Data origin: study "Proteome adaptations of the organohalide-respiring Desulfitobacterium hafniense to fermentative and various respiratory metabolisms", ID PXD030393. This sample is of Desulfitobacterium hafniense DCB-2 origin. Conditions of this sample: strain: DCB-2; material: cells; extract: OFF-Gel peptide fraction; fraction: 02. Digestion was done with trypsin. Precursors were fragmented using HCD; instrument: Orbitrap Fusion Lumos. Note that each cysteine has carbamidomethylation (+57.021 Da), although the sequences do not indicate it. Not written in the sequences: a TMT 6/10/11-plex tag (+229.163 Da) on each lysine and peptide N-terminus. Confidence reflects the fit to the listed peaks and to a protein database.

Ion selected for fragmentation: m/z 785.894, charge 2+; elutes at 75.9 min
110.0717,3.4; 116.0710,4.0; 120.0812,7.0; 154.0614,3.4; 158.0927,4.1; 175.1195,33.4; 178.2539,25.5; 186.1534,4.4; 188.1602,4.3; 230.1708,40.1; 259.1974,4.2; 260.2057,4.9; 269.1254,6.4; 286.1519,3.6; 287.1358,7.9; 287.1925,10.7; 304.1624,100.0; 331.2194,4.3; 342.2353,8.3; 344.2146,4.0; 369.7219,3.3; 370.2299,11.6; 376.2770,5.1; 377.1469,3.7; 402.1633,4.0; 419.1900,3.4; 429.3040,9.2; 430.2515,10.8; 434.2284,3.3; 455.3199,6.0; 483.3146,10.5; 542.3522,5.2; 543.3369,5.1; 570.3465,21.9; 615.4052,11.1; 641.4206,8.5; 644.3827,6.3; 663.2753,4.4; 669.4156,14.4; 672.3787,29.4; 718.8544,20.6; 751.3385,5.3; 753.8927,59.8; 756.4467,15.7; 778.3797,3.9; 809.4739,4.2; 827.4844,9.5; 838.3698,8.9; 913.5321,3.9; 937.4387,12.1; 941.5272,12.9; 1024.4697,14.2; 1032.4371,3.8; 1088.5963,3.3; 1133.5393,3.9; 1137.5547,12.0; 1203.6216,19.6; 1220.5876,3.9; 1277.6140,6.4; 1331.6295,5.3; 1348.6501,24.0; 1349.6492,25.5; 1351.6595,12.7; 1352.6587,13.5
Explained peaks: 175.12 -> y1 +R | 304.16 -> y2 +E | 419.19 -> y3 +D | 751.34 -> y6 +ANF | 838.37 -> y7 +S | 937.44 -> y8 +V | 1024.47 -> y9 +S | 1137.55 -> y10 +L | 287.19 -> b1 +G | 434.23 -> b2 +M(+15.99) | 158.09 -> y1-NH3 | 286.15 -> y2-H2O | 287.14 -> y2-NH3 | 402.16 -> y3-NH3 | 663.28 -> y5-NH3 | 1220.59 -> y11-CH4SO | 370.23 -> b2-CH4SO | 483.31 -> b3-CH4SO | 570.35 -> b4-CH4SO | 669.42 -> b5-CH4SO | 756.45 -> b6-CH4SO | 827.48 -> b7-CH4SO | 941.53 -> b8-CH4SO | 1088.60 -> b9-CH4SO | 1203.62 -> b10-CH4SO | 259.20 -> a1 | 753.89 -> prec-CH4SO 2+ | 377.15 -> NFD internal | 120.08 -> immonium F | 230.17 -> whole tag
Leading candidate: GM(+15.99)LSVSANFDER (prob. 0.99)
Modifications: oxidation on M2
Chemical formula: C63[13C]4H108N17[15N]O23S
Intensity explained: 61%
Bond coverage: 9 of 11
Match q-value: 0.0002
Protein: Transcriptional regulator, AraC family (Dhaf_2210, B8FSN2)
Position in protein: 183-194
Protein's organism: Desulfitobacterium hafniense
Precursor neutral mass: 1569.773 Da
Residues whose order the peaks leave open: A7-F9